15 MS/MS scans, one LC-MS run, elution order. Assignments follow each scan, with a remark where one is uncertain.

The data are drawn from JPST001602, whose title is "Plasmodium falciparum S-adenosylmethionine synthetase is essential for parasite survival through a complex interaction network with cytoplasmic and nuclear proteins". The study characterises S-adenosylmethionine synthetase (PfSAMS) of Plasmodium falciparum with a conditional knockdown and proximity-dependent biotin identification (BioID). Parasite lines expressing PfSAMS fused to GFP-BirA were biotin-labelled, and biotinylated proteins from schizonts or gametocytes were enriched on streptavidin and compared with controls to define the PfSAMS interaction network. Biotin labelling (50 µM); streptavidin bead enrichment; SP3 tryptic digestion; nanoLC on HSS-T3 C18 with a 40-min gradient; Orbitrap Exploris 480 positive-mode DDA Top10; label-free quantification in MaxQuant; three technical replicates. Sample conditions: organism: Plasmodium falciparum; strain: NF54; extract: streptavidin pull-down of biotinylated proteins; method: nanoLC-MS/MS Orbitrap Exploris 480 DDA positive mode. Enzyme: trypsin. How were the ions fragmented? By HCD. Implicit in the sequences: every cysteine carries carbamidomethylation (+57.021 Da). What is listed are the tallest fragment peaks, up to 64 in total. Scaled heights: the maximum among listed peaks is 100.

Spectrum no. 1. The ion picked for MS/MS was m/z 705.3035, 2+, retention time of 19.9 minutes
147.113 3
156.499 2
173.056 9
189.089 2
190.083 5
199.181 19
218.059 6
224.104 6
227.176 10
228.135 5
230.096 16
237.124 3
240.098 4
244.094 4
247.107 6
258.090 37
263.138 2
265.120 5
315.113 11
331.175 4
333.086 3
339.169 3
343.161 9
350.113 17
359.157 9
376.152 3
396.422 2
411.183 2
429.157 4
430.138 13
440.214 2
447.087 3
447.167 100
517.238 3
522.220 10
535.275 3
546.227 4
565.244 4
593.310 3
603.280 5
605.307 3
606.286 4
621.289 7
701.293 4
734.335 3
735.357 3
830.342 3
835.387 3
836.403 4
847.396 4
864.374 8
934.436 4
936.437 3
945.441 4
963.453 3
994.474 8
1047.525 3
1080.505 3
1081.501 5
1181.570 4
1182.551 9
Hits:
1) YTEQVQDVPCGN	99%
Error: -0.3 ppm
Bonds covered: 7 of 11
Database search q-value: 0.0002
Specificity: one end was not made by the enzyme
Stretches of unproven order: Y1-T2, E3-Q4, Q6-D7, G11-N12
Explained peaks: 173.056 -> y2-NH3, 190.083 -> y2, 218.059 -> CG internal, 228.135 -> QV internal, 230.096 -> PC-CO internal, 237.124 -> a2, 244.094 -> QD internal, 247.107 -> b2-H2O, 258.090 -> PC internal, 265.120 -> b2, 315.113 -> PCG internal, 333.086 -> y3-NH3, 343.161 -> VQD internal, 350.113 -> y3, 359.157 -> TEQ internal, 376.152 -> b3-H2O, 429.157 -> y4-H2O, 430.138 -> y4-NH3, 440.214 -> QDVP internal, 447.167 -> y4, 522.220 -> b4, 603.280 -> b5-H2O, 621.289 -> b5, 864.374 -> b7, 945.441 -> b8-H2O

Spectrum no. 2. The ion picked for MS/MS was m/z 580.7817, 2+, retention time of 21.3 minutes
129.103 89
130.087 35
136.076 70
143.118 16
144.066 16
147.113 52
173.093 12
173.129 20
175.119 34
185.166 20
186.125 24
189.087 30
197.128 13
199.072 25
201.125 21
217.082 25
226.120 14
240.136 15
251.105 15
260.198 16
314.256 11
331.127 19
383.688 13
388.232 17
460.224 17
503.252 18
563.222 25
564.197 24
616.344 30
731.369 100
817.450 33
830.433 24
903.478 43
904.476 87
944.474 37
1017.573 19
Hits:
1) DTNVDLN[Deamidated]NVR	95%
Error: +1.7 ppm
Bonds covered: 7 of 9
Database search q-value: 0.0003
Stretches of unproven order: D1-T2, N8-V9
Explained peaks: 175.119 -> y1, 189.087 -> a2, 199.072 -> b2-H2O, 217.082 -> b2, 331.127 -> b3, 388.232 -> y3, 503.252 -> y4, 616.344 -> y5, 731.369 -> y6, 830.433 -> y7, 944.474 -> y8

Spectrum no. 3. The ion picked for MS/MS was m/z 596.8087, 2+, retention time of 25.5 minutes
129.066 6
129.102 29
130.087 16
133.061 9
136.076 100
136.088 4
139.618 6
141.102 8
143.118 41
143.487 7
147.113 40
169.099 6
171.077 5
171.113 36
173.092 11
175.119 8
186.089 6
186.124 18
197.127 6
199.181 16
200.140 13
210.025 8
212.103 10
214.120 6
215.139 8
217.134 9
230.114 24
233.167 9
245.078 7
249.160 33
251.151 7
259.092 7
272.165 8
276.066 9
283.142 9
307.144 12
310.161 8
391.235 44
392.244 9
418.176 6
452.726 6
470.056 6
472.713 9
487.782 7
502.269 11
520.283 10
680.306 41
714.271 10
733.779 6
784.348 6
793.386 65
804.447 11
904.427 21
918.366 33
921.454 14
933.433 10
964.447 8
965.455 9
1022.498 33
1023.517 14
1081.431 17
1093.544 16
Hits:
1) VATQLCEPFK	99%
Error: +5.9 ppm
Bonds covered: 8 of 9
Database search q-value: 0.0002
Specificity: one end was not made by the enzyme
Stretches of unproven order: P8-F9
Explained peaks: 129.102 -> y1-H2O, 130.087 -> y1-NH3, 143.118 -> a2, 147.113 -> y1, 171.113 -> b2, 173.092 -> AT internal, 212.103 -> TQ-H2O internal, 230.114 -> TQ internal, 272.165 -> b3, 391.235 -> y3, 502.269 -> y4-H2O, 520.283 -> y4, 680.306 -> y5, 793.386 -> y6, 904.427 -> y7-NH3, 921.454 -> y7, 1022.498 -> y8, 1093.544 -> y9

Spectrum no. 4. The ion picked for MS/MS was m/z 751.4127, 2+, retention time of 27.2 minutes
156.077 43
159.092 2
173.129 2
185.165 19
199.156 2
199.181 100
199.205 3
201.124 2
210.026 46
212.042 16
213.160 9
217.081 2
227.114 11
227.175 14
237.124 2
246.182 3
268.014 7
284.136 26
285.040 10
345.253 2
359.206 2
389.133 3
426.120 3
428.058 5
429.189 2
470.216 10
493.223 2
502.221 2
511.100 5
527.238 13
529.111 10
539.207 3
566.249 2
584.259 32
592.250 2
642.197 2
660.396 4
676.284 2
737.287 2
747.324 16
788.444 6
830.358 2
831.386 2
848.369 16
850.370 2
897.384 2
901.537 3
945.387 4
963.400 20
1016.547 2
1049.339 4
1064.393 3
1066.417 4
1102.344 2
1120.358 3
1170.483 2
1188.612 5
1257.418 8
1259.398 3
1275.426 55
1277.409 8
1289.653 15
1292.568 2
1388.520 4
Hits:
1) IVTGDDLQTDVVVK	90%
Error: +4.9 ppm
Bonds covered: 8 of 13
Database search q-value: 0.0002
Specificity: one end was not made by the enzyme
Stretches of unproven order: I1-V2, G4-D5, T9-V11, V13-K14
Explained peaks: 185.165 -> a2, 213.160 -> b2, 246.182 -> y2, 345.253 -> y3, 660.396 -> y6, 788.444 -> y7, 901.537 -> y8, 1016.547 -> y9, 1188.612 -> y11, 1289.653 -> y12

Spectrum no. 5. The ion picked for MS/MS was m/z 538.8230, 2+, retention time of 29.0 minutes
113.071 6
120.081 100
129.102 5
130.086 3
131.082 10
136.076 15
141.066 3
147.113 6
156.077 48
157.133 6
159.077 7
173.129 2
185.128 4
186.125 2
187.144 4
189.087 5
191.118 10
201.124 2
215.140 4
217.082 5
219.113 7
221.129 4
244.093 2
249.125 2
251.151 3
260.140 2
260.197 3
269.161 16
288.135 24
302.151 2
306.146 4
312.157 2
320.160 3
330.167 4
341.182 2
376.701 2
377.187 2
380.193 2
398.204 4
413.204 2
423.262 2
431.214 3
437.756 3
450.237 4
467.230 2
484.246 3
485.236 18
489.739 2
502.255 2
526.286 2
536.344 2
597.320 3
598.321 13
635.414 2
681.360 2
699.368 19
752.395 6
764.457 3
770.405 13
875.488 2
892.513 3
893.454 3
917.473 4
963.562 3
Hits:
1) LAQEVLYLK	90%
Error: +3.4 ppm
Bonds covered: 8 of 8
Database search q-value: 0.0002
Specificity: one end was not made by the enzyme
Stretches of unproven order: none
Explained peaks: 129.102 -> y1-H2O, 130.086 -> y1-NH3, 136.076 -> imm. Y, 147.113 -> y1, 157.133 -> a2, 185.128 -> b2, 260.197 -> y2, 423.262 -> y3, 437.756 -> y7-H2O^2+, 536.344 -> y4, 635.414 -> y5, 764.457 -> y6, 875.488 -> y7-NH3, 892.513 -> y7, 963.562 -> y8

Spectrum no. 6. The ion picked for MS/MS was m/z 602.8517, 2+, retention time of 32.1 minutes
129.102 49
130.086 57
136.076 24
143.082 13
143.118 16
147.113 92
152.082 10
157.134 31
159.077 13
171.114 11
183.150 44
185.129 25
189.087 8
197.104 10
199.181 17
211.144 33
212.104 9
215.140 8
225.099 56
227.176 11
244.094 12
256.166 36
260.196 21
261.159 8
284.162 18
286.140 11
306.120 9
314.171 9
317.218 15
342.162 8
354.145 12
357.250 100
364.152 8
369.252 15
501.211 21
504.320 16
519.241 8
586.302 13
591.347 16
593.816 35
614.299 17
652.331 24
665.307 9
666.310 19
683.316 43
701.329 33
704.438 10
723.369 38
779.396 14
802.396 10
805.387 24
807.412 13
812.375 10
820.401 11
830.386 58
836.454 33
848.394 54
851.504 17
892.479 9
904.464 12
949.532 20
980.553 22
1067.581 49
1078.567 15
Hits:
1) AAIILAGYDGIK	99%
Error: +2.1 ppm
Bonds covered: 8 of 11
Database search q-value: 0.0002
Specificity: one end was not made by the enzyme
Stretches of unproven order: G7-D9
Explained peaks: 129.102 -> y1-H2O, 130.086 -> y1-NH3, 136.076 -> imm. Y, 143.082 -> b2, 147.113 -> y1, 256.166 -> b3, 260.196 -> y2, 286.140 -> DGI internal, 317.218 -> y3, 369.252 -> b4, 652.331 -> y6, 723.369 -> y7, 836.454 -> y8, 949.532 -> y9

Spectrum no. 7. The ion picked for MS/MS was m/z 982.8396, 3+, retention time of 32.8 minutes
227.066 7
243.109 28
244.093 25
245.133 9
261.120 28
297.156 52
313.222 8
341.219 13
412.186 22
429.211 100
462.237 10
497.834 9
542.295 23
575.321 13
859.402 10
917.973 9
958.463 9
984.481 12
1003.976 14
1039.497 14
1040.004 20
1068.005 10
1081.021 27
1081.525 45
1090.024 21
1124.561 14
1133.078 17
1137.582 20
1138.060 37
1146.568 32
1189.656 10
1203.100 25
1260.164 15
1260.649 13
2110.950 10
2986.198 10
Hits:
1) IINYAISEHVENAGVHSGDATLILPAQN	90%
Error: +2.9 ppm
Bonds covered: 9 of 27
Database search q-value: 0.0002
Specificity: one end was not made by the enzyme
Stretches of unproven order: I1-N3, Y4-A5, I6-D19, P25-A26, Q27-N28
Explained peaks: 243.109 -> y2-H2O, 244.093 -> y2-NH3, 261.120 -> y2, 297.156 -> PAQ internal, 313.222 -> a3, 341.219 -> b3, 412.186 -> y4-NH3, 429.211 -> y4, 462.237 -> INYA internal, 542.295 -> y5, 575.321 -> b5, 1003.976 -> b19^2+, 1039.497 -> b20^2+, 1040.004 -> b20^2+ iso1, 1081.021 -> b21-H2O^2+, 1081.525 -> b21-NH3^2+, 1090.024 -> b21^2+, 1138.060 -> b22-NH3^2+, 1146.568 -> b22^2+, 1203.100 -> b23^2+

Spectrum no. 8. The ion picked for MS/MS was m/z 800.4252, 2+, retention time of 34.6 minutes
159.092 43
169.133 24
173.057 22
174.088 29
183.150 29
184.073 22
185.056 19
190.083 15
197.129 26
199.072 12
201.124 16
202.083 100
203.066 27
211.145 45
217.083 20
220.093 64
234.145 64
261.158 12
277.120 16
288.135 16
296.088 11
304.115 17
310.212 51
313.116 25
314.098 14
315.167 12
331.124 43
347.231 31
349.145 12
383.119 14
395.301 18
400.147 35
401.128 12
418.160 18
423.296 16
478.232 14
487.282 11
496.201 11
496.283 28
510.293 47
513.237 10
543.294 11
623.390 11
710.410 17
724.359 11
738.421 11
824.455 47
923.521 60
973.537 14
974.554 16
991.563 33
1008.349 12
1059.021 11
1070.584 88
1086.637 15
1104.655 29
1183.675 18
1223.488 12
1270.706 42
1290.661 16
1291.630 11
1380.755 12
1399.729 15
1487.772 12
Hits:
1) LPVLVTSHGSIFESN	85%
Error: +3.4 ppm
Bonds covered: 6 of 14
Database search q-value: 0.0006
Specificity: one end was not made by the enzyme
Stretches of unproven order: L1-P2, V5-S10, F12-E13, S14-N15
Explained peaks: 183.150 -> a2, 202.083 -> y2-H2O, 203.066 -> y2-NH3, 211.145 -> b2, 220.093 -> y2, 310.212 -> b3, 331.124 -> y3-H2O, 395.301 -> a4, 423.296 -> b4, 487.282 -> b10-H2O^2+, 496.201 -> y4, 496.283 -> b10^2+, 973.537 -> b10-H2O, 991.563 -> b10, 1086.637 -> b11-H2O, 1104.655 -> b11, 1380.755 -> b13

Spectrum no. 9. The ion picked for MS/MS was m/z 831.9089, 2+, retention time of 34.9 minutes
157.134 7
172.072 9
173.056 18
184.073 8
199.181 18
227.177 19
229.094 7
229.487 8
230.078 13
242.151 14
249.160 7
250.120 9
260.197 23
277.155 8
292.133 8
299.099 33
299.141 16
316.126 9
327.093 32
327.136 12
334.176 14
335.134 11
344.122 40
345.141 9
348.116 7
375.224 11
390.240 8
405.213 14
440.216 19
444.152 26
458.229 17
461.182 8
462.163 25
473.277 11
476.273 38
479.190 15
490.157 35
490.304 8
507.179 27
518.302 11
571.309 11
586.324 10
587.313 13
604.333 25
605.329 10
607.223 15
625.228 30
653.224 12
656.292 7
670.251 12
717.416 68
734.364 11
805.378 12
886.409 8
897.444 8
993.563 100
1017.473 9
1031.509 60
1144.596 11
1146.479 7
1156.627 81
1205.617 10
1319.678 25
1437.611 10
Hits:
1) N[Deamidated]GGNYYYILQTDIK	85%
Error: +5.7 ppm
Bonds covered: 10 of 13
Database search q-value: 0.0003
Stretches of unproven order: N1-G2, Y7-I8, I13-K14
Explained peaks: 172.072 -> GN internal, 173.056 -> b2, 199.181 -> IL-CO internal, 227.177 -> IL internal, 229.094 -> GGN internal, 230.078 -> b3, 242.151 -> LQ internal, 249.160 -> YI-CO internal, 260.197 -> y2, 277.155 -> YI internal, 299.141 -> YY-CO internal, 316.126 -> a4, 327.093 -> b4-NH3, 327.136 -> YY internal, 335.134 -> GNY internal, 344.122 -> b4, 345.141 -> QTD internal, 375.224 -> y3, 390.240 -> YIL internal, 440.216 -> YYI internal, 458.229 -> LQTD internal, 476.273 -> y4, 479.190 -> a5, 490.157 -> b5-NH3, 507.179 -> b5, 518.302 -> YILQ internal, 586.324 -> y5-H2O, 604.333 -> y5, 653.224 -> b6-NH3, 670.251 -> b6, 717.416 -> y6, 993.563 -> y8, 1156.627 -> y9

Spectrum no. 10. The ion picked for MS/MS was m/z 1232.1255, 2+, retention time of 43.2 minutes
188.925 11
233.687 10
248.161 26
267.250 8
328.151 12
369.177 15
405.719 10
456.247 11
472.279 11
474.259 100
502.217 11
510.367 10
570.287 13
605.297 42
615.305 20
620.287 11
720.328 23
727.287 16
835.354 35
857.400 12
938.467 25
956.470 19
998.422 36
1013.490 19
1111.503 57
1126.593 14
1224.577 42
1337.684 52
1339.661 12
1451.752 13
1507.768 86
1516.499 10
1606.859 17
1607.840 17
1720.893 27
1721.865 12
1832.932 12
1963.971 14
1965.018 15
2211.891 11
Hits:
1) LN[Deamidated]GTLDQNVGILILYDDMPETK	95%
Error: +4.6 ppm
Bonds covered: 15 of 21
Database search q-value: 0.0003
Stretches of unproven order: L1-L5, P19-E20, T21-K22
Explained peaks: 248.161 -> y2, 328.151 -> PET internal, 369.177 -> b4-H2O, 456.247 -> y4-H2O, 474.259 -> y4, 605.297 -> y5, 615.305 -> b6, 720.328 -> y6, 835.354 -> y7, 857.400 -> b8, 938.467 -> b9-H2O, 956.470 -> b9, 998.422 -> y8, 1013.490 -> b10, 1111.503 -> y9, 1126.593 -> b11, 1224.577 -> y10, 1337.684 -> y11, 1507.768 -> y13, 1606.859 -> y14, 1720.893 -> y15, 1963.971 -> y17

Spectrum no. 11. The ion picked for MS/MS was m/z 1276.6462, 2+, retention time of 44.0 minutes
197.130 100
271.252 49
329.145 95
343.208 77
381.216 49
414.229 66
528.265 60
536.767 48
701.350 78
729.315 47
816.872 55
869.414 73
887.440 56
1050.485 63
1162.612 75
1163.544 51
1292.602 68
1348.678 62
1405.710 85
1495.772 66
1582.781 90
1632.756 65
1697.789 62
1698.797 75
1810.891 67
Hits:
1) TLPVTTEIDSFADIDYSLVEAPR	90%
Error: +3.3 ppm
Bonds covered: 5 of 22
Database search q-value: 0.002
Specificity: one end was not made by the enzyme
Stretches of unproven order: T1-E7, I8-D9, S10-F11, A12-D13, I14-E20, A21-R23
Explained peaks: 197.130 -> b2-H2O, 343.208 -> y3, 528.265 -> PVTTE internal, 1162.612 -> y10, 1348.678 -> y12, 1582.781 -> y14, 1810.891 -> y16

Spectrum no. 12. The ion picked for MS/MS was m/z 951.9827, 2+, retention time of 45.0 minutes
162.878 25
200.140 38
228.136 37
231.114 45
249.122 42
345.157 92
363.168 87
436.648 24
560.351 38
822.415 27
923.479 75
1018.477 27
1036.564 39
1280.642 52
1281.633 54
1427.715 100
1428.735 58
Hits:
1) FTNIFDEITFDNVLSK	90%
Error: +5.1 ppm
Bonds covered: 7 of 15
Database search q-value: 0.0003
Stretches of unproven order: F1-T2, D6-E7, T9-D11, N12-K16
Explained peaks: 200.140 -> NI-CO internal, 228.136 -> NI internal, 231.114 -> b2-H2O, 249.122 -> b2, 345.157 -> b3-H2O, 363.168 -> b3, 560.351 -> y5, 923.479 -> y8, 1036.564 -> y9, 1280.642 -> y11, 1427.715 -> y12

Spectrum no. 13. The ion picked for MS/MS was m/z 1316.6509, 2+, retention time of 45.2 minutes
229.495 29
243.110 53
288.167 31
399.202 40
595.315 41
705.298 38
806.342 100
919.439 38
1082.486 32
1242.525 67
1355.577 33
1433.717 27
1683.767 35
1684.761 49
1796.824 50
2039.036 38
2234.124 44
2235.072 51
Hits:
1) GVNQPVIQLVDNICYITSQNHGY	90%
Error: +4.6 ppm
Bonds covered: 9 of 22
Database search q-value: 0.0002
Specificity: one end was not made by the enzyme
Stretches of unproven order: G1-Q4, P5-V6, I7-Q8, V10-I13, S18-Y23
Explained peaks: 243.110 -> NQ internal, 399.202 -> b4, 595.315 -> b6, 705.298 -> y6, 806.342 -> y7, 919.439 -> y8, 1082.486 -> y9, 1242.525 -> y10, 1683.767 -> y14, 1684.761 -> y14 iso1, 1796.824 -> y15, 2234.124 -> y19

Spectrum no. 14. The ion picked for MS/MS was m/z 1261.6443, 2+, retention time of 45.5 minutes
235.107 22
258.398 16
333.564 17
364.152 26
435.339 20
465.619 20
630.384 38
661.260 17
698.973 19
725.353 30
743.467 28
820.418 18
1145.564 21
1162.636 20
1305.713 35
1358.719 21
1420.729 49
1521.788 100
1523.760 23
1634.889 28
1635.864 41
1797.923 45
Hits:
1) YAETFLYLTN[Deamidated]GYNLDIEQIIK	90%
Error: +4.4 ppm
Bonds covered: 9 of 20
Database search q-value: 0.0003
Stretches of unproven order: Y1-A2, T4-L6, G11-D15, E17-K21
Explained peaks: 235.107 -> b2, 364.152 -> b3, 630.384 -> y5, 725.353 -> b6, 743.467 -> y6, 1305.713 -> y11, 1420.729 -> y12, 1521.788 -> y13, 1634.889 -> y14, 1797.923 -> y15

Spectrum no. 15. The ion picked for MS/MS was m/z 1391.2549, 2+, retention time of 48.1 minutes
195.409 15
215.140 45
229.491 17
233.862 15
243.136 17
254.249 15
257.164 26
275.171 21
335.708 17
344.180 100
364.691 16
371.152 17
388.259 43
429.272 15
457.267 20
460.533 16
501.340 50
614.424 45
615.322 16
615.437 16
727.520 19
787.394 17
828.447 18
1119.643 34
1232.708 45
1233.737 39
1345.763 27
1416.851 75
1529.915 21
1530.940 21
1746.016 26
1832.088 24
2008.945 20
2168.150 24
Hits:
1) TLEIASN[Deamidated]GYSSQIAIIDNYIILLQK	75%
2) TLEIASNGYSSQ[Deamidated]IAIIDNYIILLQK	10%
Explained peaks under the best match: 215.140 -> b2, 243.136 -> LE internal, 257.164 -> y2-H2O, 275.171 -> y2, 344.180 -> b3, 388.259 -> y3, 429.272 -> a4, 457.267 -> b4, 501.340 -> y4, 614.424 -> y5, 727.520 -> y6, 787.394 -> b8, 1119.643 -> y9, 1232.708 -> y10, 1416.851 -> y12, 1529.915 -> y13, 1832.088 -> y16